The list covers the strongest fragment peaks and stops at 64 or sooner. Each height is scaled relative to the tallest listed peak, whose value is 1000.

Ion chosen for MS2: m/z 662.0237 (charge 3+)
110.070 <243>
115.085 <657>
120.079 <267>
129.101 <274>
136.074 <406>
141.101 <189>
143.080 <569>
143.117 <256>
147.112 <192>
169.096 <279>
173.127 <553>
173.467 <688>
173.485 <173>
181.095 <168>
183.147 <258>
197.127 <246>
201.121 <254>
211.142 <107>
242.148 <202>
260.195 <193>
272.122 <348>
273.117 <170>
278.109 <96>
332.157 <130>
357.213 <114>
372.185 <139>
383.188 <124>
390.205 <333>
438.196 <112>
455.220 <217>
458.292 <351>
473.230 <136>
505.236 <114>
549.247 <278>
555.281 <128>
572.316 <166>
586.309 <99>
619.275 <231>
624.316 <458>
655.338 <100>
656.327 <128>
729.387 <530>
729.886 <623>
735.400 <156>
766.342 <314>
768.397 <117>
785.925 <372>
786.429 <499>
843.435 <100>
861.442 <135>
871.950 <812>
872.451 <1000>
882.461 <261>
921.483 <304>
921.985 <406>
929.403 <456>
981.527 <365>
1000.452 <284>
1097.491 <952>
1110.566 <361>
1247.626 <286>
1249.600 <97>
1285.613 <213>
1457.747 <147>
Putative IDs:
- AAVGDLPIHEVFYNPTIK (high)
Molecular formula: C93H142N22O26
Precursor mass error: +1.4 ppm
Bond coverage: 13 of 17
Precursor neutral mass: 1983.049 Da
Fragment matches: 110.07 [immonium H] | 115.09 [a2] | 120.08 [immonium F] | 129.10 [y1-H2O] | 136.07 [immonium Y] | 143.08 [b2] | 147.11 [y1] | 242.15 [b3] | 260.20 [y2] | 272.12 [internal VGD] | 383.19 [internal GDLP] | 458.29 [y4] | 624.32 [y10++] | 729.39 [y12++] | 729.89 [y12++ isotope] | 735.40 [y6] | 785.93 [y13++] | 843.44 [y14++] | 871.95 [y15++] | 872.45 [y15++ isotope] | 882.46 [y7] | 921.48 [y16++] | 921.99 [y16++ isotope] | 981.53 [y8] | 1110.57 [y9] | 1247.63 [y10] | 1457.75 [y12]
Apparently also in the isolation window: TVSNAVITVPAYFNDSQR, charge 3, m/z 661.34; its peaks: 201.12 [b2] | 390.21 [y3] | 473.23 [b5] | 619.28 [y5] | 766.34 [y6] | 786.43 [b8] | 929.40 [y7] | 1097.49 [y9]

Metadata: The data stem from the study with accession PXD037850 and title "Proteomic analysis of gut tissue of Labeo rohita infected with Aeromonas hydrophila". Organism: Labeo rohita. Protease used: trypsin. MS/MS on Orbitrap Fusion, fragmentation by HCD.